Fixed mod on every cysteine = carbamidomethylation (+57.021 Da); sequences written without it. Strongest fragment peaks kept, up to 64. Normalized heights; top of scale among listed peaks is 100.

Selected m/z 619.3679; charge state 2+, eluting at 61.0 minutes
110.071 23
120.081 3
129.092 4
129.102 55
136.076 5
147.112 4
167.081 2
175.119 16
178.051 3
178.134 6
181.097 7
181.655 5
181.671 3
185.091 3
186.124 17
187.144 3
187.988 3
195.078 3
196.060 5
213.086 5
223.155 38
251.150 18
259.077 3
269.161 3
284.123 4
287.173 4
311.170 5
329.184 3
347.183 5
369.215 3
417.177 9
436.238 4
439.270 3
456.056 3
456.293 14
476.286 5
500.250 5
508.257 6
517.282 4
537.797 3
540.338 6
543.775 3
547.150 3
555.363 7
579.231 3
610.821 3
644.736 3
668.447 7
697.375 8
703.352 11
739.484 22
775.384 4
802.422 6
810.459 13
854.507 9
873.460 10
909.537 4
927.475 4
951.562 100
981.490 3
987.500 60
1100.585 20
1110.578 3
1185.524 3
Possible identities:
1) TGKPDALVPLAR, high
PTMs: none
Calculated monoisotopic mass: 1236.7190 Da
Precursor mass error: +1.8 ppm
Observed mass: 1236.721 Da
Order not fixed by the main ion series: T1-G2, P9-A11
Identified fragments: 175.119 is y1, 456.293 is y4, 555.363 is y5, 668.447 is y6, 739.484 is y7, 854.507 is y8, 951.562 is y9, 476.286 is y9++, 540.338 is y10++, 287.173 is b3, 439.270 is y4-NH3, 269.161 is b3-H2O, 284.123 is internal PDA
Apparently also in the isolation window: HINAVWGVGER (2+, m/z 619.33): 251.150 is b2, 703.352 is y6, 802.422 is y7, 873.460 is y8, 987.500 is y9, 1100.585 is y10

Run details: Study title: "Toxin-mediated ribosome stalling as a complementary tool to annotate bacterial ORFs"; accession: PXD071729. The sample comes from Mycobacterium tuberculosis H37Rv. enzyme=trypsin. Tandem mass spectra were obtained on Orbitrap Eclipse.